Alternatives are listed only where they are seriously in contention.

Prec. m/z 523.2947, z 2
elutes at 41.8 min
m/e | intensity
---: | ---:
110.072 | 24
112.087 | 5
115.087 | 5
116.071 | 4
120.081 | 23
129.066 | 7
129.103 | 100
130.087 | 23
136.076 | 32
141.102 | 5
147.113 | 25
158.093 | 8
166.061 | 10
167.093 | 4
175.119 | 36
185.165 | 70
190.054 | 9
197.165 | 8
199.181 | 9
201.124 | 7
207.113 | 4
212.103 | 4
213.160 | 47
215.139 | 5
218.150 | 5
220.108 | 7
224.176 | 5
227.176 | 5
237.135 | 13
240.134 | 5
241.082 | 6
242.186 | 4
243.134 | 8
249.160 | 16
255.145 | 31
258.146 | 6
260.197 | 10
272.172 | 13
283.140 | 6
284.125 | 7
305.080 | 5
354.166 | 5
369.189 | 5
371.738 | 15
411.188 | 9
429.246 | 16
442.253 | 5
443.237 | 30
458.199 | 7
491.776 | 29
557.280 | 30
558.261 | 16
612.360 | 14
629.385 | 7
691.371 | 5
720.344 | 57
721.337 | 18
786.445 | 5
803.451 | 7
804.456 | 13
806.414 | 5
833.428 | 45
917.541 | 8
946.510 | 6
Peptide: VLIYNGNPR 99%
Modifications: none | Elemental formula: C47H76N14O13 | Cleavages seen: 7 of 8 | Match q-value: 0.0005 | Protein's organism: Mus musculus | Neutral mass: 1044.575 Da
Ions assigned: 185.17 a2; 720.34 y6; 213.16 b2; 833.43 y7; 175.12 y1; 136.08 imm(Y); 255.15 y2-NH3; 443.24 y4; 557.28 y5; 272.17 y2; 199.18 internal LI-CO; 158.09 y1-NH3; 946.51 y8; 227.18 internal LI; 369.19 y3-NH3; 112.09 imm(R-NH3); 212.10 internal NP

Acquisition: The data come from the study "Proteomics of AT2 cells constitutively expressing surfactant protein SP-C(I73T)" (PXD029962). The material is from Mus musculus. Conditions of this sample: strain: C57BL/6J; material: isolated lung alveolar type 2 cells; genotype: Sftpc I73T knock-in (I73T/CreERT). Peptides were generated by digestion with trypsin. The measurements used Q Exactive HF as the mass spectrometer and HCD for fragmentation.